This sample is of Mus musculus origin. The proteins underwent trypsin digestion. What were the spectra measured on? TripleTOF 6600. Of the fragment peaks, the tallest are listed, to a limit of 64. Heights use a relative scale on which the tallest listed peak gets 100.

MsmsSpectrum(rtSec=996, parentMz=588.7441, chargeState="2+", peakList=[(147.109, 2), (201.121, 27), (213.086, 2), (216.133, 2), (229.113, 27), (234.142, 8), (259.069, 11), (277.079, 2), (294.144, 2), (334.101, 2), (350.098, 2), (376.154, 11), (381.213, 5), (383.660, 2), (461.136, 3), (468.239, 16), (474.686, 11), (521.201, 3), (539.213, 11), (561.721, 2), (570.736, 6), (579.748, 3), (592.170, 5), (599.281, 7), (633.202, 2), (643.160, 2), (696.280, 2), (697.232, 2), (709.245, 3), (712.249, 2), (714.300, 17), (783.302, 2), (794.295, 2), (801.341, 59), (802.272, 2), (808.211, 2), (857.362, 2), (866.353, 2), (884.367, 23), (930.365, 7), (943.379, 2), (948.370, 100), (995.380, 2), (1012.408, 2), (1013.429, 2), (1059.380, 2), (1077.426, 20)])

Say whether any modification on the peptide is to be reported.
Yes: oxidation on M3.

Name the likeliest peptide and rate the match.
VEM[Oxidation]SDMSFSK (strong)

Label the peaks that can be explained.
147.109,y1
201.121,a2
216.133,y2-H2O
229.113,b2
234.142,y2
259.069,int EM[Oxidation]-H2O
277.079,int EM[Oxidation]
334.101,int SDM
350.098,int M[Oxidation]SD
376.154,b3
381.213,y3
468.239,y4
474.686,y8^2+
539.213,y9^2+
579.748,parent-H2O^2+
599.281,y5
696.280,y6-H2O
709.245,b6
714.300,y6
783.302,y7-H2O
801.341,y7
884.367,y8-CH4SO
930.365,y8-H2O
943.379,b8
948.370,y8
1059.380,y9-H2O
1077.426,y9

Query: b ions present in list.
b2, b3, b6 and b8.